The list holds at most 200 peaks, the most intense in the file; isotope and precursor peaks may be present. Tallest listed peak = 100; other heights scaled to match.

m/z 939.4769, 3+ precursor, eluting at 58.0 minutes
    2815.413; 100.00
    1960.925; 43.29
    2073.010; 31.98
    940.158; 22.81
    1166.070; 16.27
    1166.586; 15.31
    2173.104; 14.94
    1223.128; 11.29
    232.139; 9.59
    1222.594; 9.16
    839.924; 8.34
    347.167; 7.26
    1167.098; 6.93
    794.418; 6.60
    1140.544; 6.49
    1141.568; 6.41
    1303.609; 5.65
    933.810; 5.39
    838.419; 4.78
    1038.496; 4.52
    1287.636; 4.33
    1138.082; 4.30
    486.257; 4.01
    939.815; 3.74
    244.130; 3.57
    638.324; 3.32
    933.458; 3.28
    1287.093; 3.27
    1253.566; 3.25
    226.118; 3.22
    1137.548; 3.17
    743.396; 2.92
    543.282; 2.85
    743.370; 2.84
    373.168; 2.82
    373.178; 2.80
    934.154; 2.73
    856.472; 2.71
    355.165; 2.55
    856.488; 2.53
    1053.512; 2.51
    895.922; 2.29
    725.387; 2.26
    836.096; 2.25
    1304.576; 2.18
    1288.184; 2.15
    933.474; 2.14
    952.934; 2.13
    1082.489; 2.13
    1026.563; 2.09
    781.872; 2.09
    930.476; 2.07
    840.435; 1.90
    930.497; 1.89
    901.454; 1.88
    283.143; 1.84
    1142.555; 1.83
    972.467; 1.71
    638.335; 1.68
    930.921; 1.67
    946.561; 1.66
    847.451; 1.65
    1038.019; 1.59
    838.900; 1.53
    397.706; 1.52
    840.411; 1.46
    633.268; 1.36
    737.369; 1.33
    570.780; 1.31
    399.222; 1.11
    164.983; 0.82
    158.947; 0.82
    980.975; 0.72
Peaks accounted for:
1960.93	y18
1166.07	y22^2+
2173.10	y20
232.14	y2
347.17	y3
794.42	y7
1140.54	y10
1303.61	y11
933.81	precursor-NH3^3+
838.42	y15^2+
486.26	b4
244.13	b2
638.32	y5
226.12	b2-H2O
743.40	b7
543.28	b5
373.17	b3
856.47	b8
355.17	b3-H2O
1053.51	y9
895.92	y16^2+
725.39	b7-H2O
933.47	precursor-H2O^3+
1026.56	b10
781.87	y14^2+
972.47	y18-NH3^2+
397.71	y7^2+
570.78	y10^2+
399.22	IGID internal
980.98	y18^2+
Proposed peptide: DKELGTVIGIDLGTTYSC[+57.0215]VGVYKN[+0.9840]GR - 99%
Molecular formula: C122H198N32O42S
Calculated mass: 2815.4062 Da
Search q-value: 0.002
Protein's organism: Drosophila melanogaster

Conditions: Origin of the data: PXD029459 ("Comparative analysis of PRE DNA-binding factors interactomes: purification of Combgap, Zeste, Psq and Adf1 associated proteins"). The biological source of the sample is Drosophila melanogaster. Sample details: strain: S2 cells; material: nuclear extract; extract: immunoprecipitation eluate. Proteins were proteolysed with trypsin. Instrument = Orbitrap Fusion Lumos.